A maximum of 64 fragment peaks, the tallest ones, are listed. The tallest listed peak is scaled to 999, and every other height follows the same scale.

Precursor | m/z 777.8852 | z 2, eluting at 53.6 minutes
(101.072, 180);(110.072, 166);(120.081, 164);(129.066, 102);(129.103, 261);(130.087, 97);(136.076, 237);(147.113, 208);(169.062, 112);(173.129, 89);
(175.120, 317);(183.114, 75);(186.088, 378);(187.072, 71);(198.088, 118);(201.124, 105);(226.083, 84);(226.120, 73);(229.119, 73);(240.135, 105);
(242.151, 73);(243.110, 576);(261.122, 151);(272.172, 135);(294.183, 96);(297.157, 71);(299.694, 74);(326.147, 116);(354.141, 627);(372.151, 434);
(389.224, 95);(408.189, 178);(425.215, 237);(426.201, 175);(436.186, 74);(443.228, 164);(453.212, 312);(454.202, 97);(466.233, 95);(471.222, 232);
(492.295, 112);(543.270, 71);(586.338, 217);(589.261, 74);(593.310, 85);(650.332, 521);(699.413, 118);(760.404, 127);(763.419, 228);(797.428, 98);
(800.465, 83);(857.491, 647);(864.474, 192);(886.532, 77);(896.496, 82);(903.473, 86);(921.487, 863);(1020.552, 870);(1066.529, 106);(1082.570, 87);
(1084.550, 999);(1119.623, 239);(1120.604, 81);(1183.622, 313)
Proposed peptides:
1) EGGQVYGTLGGM(ox)LTR (99%)
Modifications: oxidation on M12 | Formula: C65H107N19O23S | Precursor mass error: +3.2 ppm | Bonds covered: 8 of 14 | Species: Homo sapiens | Neutral mass: 1553.756 Da | Order not shown by the fragments: E1-G2, G3-Q4, G7-T8, G11-T14
Interpreted peaks:
ion	m/z
imm(Q)	101.072
imm(Y)	136.076
b2-H2O	169.062
y1	175.120
int. GQ	186.088
b2	187.072
b3-H2O	226.083
int. GGQ	243.110
b4-H2O	354.141
b4	372.151
a5	443.228
b5-H2O	453.212
b5	471.222
y6-CH4SO	586.338
y5	593.310
y6	650.332
y7-CH4SO	699.413
y7	763.419
y8-CH4SO	800.465
y9-CH4SO	857.491
y9-H2O	903.473
y9	921.487
y10-CH4SO	1020.552
y10	1084.550
y11-CH4SO	1119.623
y11	1183.622

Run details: Source species: Homo sapiens. The sample: strain: U-2 OS; material: cells. Protein cleavage by trypsin. Fragmentation was carried out by HCD, with Q Exactive HF as the instrument.